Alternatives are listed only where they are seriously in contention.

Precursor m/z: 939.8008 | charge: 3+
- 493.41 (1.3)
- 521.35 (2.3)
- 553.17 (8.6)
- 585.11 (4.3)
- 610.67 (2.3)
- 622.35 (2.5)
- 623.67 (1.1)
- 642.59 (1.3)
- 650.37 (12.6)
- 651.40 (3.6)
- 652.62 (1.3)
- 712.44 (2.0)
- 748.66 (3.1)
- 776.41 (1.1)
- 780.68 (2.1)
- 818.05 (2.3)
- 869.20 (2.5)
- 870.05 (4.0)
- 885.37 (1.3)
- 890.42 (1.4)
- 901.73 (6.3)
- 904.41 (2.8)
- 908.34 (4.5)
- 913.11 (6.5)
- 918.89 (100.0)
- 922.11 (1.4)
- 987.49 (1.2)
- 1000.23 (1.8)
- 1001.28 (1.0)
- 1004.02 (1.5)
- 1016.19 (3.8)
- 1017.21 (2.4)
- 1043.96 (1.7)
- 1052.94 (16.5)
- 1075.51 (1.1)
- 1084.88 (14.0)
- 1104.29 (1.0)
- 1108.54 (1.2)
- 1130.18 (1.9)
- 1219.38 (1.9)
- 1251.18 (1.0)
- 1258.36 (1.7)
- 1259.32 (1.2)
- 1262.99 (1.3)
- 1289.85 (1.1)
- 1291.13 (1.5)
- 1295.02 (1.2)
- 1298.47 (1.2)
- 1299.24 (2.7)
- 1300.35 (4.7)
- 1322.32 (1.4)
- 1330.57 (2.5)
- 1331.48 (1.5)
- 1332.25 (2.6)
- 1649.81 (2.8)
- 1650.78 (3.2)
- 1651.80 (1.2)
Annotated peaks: y5 at 904.41 | y7^2+ at 585.11 | y10^2+ at 780.68 | y16^2+ at 1084.88 | b3 at 521.35 | b4 at 650.37 | b13 at 1649.81 | a4 at 622.35 | b4 13C at 651.40 | b13 13C at 1650.78
First choice: (tmt)-SGFEPPGDIEFEDYTQPM(ox)K(tmt)R (0.99)
Chemical formula: C120[13C]8H191N27[15N]2O40S; Intensity explained: 19%; Bond coverage: 5 of 19; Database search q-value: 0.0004; Order not shown by the fragments: S1-F3, P5-E10, F11-D13, Y14-T15, Q16-R20

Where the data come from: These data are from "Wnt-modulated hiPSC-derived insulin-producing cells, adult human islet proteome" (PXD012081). The sample under study is from Homo sapiens. Sample details: run type: fraction series; material: hiPSC-derived pancreatic endocrine cells and adult pancreatic islets (mixed in TMT pool); extract: basic pH reversed-phase peptide fraction. The proteins had been digested by trypsin. Spectra from Orbitrap Fusion, fragmentation method CID. Low-resolution MS/MS; allow 0.5 m/z on fragment masses.